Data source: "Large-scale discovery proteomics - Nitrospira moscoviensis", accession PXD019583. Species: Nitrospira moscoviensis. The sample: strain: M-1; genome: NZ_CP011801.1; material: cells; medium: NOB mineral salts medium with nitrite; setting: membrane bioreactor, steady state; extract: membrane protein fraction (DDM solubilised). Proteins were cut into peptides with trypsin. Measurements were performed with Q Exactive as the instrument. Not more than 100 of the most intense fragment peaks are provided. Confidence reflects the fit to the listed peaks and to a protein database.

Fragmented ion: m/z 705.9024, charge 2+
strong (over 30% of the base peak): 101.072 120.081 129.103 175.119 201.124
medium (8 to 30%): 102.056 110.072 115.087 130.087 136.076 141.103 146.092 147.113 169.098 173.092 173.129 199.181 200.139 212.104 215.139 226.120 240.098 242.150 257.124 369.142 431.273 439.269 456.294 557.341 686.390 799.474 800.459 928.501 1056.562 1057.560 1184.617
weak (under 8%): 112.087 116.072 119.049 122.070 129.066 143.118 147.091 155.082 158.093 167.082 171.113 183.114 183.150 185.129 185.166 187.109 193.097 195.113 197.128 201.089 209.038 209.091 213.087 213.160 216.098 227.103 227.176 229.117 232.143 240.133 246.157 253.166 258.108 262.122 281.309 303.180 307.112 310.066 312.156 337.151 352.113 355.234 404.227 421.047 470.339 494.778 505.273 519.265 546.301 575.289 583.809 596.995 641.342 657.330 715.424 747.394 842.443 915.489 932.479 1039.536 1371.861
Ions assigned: 175.12 y(1), 246.16 y(2), 456.29 y(4), 557.34 y(5), 686.39 y(6), 799.47 y(7), 928.50 y(8), 1056.56 y(9), 1184.62 y(10), 227.18 b(2), 355.23 b(3), 158.09 y(1)-NH3, 439.27 y(4)-NH3, 1039.54 y(9)-NH3, 583.81 y(10)-H2O(2+), 199.18 a(2), 101.07 immonium Q, 102.06 immonium E, 112.09 immonium R-NH3, 1057.56 y(9) iso1
Top hit: LIQQELETPIAR (prob. 99%)
PTMs: none
Formula: C62H107N17O20
Theoretical neutral mass: 1409.7878 Da
Precursor mass error: +1.7 ppm
Matched intensity: 30%
Bond coverage: 9 of 11
Protein match: Chaperone protein ClpB (clpB, A0A0K2GCG7)
Position in protein: 824-835
Taxon: Nitrospira moscoviensis
Neutral mass: 1409.790 Da
Order not fixed by the main ion series: P9-I10